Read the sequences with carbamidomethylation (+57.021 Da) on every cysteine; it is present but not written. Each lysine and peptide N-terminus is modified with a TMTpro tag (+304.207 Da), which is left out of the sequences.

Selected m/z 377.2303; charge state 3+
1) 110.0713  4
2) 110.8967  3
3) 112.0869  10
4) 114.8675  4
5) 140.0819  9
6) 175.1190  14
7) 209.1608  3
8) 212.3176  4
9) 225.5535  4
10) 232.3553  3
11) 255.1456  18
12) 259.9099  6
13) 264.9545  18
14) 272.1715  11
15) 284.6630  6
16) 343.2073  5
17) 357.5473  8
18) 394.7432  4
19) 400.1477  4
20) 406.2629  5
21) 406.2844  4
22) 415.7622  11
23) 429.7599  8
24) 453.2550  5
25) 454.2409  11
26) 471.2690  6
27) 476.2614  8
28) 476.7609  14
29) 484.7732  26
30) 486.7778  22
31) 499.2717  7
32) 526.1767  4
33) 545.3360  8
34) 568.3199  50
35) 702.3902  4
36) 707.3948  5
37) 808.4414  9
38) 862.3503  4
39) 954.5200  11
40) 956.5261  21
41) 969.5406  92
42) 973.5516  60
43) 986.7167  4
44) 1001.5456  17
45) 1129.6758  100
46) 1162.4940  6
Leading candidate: TRPQAPR (prob. 0.99)
Modified residues: only the fixed ones
Formula: C42[13C]7H85N15[15N]2O13
Bonds covered: 6 of 6
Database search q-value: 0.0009
Neutral mass: 1128.669 Da
Fragment ions:
- 1129.6758: p
- 568.3199: y5
- 255.1456: y2-NH3
- 175.1190: y1
- 454.2409: y4-NH3
- 272.1715: y2
- 112.0869: R-NH3 immonium
- 545.3360: b2-NH3
- 429.7599: b5++
- 471.2690: y4
- 284.6630: y5++
- 406.2629: b1
- 343.2073: y3
- 453.2550: y4-H2O
- 707.3948: y6-NH3

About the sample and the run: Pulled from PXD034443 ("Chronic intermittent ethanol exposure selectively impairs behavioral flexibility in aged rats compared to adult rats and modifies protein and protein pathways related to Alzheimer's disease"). Taxon: Rattus norvegicus. The sample: material: hippocampus; time: aged (70 weeks old at start); tmt mix: ethanol gavage and water gavage rats; fraction: 23. Cleaved with trypsin. Instrument = Q Exactive HF.